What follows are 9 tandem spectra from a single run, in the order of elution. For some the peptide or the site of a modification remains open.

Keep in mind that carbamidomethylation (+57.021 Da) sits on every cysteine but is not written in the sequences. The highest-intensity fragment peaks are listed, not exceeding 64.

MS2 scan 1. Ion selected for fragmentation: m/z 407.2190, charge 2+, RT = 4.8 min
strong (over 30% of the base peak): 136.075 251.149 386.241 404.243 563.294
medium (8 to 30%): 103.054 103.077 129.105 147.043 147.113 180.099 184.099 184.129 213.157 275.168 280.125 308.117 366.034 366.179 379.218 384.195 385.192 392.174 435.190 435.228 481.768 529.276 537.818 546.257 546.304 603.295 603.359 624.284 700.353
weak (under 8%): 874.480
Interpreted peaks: 129.105 [y_1-H2O] | 147.113 [y_1] | 251.149 [b_2] | 366.179 [b_3] | 546.257 [y_5-NH3] | 563.294 [y_5] | 700.353 [y_6]
Hits: {"LHDIGMK": "35%", "LHDLGMK": "35%"}
These differ only by I and L, which have the same mass.
Measured neutral mass: 812.423 Da

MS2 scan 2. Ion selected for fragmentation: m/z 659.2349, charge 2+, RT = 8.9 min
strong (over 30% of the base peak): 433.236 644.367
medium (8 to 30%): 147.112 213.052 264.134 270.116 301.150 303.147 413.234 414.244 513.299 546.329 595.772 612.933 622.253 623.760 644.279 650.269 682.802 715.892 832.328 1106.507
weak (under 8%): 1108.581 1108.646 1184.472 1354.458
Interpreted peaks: -
Hits: none found
Measured neutral mass: 1316.455 Da

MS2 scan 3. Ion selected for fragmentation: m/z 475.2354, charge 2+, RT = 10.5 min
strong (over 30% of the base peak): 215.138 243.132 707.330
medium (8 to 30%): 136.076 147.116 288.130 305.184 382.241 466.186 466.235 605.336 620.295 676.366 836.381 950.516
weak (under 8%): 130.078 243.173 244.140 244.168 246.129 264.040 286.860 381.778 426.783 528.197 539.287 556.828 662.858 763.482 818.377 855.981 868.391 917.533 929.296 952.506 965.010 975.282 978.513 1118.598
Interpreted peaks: 215.138 [a_2] | 243.132 [b_2] | 305.184 [y_3] | 466.235 [precursor-H2O++] | 620.295 [y_5] | 707.330 [y_6] | 818.377 [y_7-H2O] | 836.381 [y_7]
Hits: {"LESWEASK": "65%"}
Measured neutral mass: 948.456 Da

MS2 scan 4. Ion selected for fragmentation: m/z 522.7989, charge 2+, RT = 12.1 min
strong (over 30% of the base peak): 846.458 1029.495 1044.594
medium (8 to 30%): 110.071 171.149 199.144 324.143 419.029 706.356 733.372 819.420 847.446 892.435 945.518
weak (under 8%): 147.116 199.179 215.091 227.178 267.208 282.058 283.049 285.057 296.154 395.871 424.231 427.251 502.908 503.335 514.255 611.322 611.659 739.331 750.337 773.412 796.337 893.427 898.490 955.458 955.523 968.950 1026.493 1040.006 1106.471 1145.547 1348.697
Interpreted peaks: 171.149 [a_2] | 199.144 [b_2] | 427.251 [b_4] | 733.372 [y_6] | 846.458 [y_7] | 898.490 [b_8] | 945.518 [y_8] | 1044.594 [precursor]
Hits: {"VVLDDLKDK": "80%"}
Measured neutral mass: 1043.583 Da

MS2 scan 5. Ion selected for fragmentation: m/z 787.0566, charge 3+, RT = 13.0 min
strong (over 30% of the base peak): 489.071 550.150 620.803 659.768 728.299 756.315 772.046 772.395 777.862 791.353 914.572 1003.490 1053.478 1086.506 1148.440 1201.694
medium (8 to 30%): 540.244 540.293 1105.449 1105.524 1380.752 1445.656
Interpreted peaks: -
Hits: no confident match
Measured neutral mass: 2358.148 Da

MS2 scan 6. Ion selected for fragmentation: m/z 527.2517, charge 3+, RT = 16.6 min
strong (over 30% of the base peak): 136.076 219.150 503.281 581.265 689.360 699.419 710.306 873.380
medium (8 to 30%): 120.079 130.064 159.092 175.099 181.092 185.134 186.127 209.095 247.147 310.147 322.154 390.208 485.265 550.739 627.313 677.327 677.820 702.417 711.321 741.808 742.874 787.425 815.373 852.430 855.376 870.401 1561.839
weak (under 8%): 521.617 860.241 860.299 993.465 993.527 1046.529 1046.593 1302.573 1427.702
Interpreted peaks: 136.076 [immonium Y] | 159.092 [immonium W] | 209.095 [b_2-H2O] | 485.265 [y_4-H2O] | 503.281 [y_4] | 581.265 [b_5-H2O] | 677.327 [y_10++] | 689.360 [y_5] | 710.306 [b_6-H2O] | 852.430 [y_6] | 873.380 [b_7-H2O]
Hits: {"EPTDREYWENIK": "85%"}
Mods: none; Monoisotopic mass: 1578.7314 Da; Matched intensity: 53%; Measured neutral mass: 1578.733 Da

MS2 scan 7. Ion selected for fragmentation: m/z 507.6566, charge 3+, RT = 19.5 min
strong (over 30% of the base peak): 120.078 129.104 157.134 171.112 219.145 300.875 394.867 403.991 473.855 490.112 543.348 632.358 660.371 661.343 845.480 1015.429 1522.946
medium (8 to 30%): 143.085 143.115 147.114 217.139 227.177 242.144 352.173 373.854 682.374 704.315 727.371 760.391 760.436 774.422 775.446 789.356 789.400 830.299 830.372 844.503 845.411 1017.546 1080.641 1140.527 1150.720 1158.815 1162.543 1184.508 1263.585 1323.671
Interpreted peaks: -
Hits: none found
Measured neutral mass: 1519.948 Da

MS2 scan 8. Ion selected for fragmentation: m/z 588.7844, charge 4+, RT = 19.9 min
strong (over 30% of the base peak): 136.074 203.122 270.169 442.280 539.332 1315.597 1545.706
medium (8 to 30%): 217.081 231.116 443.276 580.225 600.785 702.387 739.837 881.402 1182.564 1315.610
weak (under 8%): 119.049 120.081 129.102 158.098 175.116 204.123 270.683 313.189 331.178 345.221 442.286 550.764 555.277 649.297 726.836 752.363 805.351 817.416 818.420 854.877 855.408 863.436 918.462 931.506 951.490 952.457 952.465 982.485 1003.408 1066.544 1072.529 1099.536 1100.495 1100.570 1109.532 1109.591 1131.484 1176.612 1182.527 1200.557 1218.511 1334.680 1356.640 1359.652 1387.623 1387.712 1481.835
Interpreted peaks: -
Hits: not identified
Measured neutral mass: 2351.108 Da

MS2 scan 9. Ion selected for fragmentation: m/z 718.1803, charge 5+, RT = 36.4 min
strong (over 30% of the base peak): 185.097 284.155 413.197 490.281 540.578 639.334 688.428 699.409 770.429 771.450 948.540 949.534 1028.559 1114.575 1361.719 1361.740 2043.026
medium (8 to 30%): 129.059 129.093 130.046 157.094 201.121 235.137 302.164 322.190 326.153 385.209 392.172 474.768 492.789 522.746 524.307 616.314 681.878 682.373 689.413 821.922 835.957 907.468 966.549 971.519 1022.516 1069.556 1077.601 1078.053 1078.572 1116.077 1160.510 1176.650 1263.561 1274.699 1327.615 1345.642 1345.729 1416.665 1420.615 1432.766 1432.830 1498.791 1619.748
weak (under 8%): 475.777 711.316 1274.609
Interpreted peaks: -
Hits: not identified
Measured neutral mass: 3585.865 Da

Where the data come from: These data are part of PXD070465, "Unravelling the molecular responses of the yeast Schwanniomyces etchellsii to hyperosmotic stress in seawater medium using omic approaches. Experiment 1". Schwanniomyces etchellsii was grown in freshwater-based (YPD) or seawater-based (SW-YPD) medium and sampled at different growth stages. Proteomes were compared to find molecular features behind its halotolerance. Sample details: organism: Schwanniomyces etchellsii; strain: CECT 11406; material: yeast cells. The proteins had been digested by trypsin. MS instrument: TripleTOF 6600+.